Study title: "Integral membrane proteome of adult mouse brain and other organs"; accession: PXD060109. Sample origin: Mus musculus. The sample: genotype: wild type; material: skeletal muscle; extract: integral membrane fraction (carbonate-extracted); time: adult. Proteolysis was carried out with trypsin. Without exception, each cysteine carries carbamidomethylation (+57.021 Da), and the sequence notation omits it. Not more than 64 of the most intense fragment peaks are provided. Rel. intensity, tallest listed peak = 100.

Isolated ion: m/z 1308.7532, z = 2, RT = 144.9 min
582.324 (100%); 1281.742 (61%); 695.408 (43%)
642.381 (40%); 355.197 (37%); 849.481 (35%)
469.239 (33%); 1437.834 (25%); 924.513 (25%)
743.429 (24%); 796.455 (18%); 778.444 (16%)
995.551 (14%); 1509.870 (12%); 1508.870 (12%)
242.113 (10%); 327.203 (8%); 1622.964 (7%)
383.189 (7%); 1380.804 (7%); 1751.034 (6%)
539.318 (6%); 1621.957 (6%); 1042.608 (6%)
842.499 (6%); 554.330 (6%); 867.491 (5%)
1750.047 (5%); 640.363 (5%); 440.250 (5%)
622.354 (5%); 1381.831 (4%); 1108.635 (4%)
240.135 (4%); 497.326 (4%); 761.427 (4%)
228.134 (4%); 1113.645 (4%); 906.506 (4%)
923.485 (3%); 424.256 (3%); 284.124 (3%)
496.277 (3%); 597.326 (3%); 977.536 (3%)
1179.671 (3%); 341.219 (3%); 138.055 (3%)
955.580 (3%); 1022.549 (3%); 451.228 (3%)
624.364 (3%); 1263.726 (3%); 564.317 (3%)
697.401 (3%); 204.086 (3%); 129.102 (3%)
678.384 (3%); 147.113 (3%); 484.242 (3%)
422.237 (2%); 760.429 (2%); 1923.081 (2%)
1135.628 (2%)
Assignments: 147.113 is y1+ +K, 642.381 is y6+, 743.429 is y7+ +T, 842.499 is y8+ +V, 955.580 is y9+ +L, 1042.608 is y10+ +S, 1113.645 is y11+ +A, 1281.742 is y13+ +PA, 1380.804 is y14+ +V, 1437.834 is y15+ +G, 1508.870 is y16+ +A, 1621.957 is y17+ +L, 242.113 is b3+ +(fo)-VGG, 355.197 is b4+ +I, 469.239 is b5+ +N, 582.324 is b6+ +L, 695.408 is b7+ +L, 796.455 is b8+ +T, 867.491 is b9+ +A, 924.513 is b10+ +G, 995.551 is b11+ +A, 1108.635 is b12+ +L, 1179.671 is b13+ +A, 129.102 is y1-H2O+, 1263.726 is y13-H2O+, 451.228 is b5-H2O+, 564.317 is b6-H2O+, 678.384 is b7-NH3+, 778.444 is b8-H2O+, 849.481 is b9-H2O+, 906.506 is b10-H2O+, 977.536 is b11-H2O+, 327.203 is a4+, 554.330 is a6+, 228.134 is int(IN), 240.135 is int(PAA), 284.124 is int(PAD), 341.219 is int(INL), 383.189 is int(PADV), 440.250 is int(PAASL), 496.277 is int(PADVI), 539.318 is int(PAASLV), 1509.870 is y16+ isotope, 1622.964 is y17+ isotope
Candidate: (fo)-VGGINLLTAGALAGVPAASLVTPADVIK
Confidence in the match: highly likely
Modifications: formylation on the N-terminus
Mass error: +0.8 ppm
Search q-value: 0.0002
Protein: Electrogenic aspartate/glutamate antiporter SLC25A12, mitochondrial (Slc25a12, Q8BH59)
Residues whose order the peaks leave open: V1-G3, P16-A17, P23-I27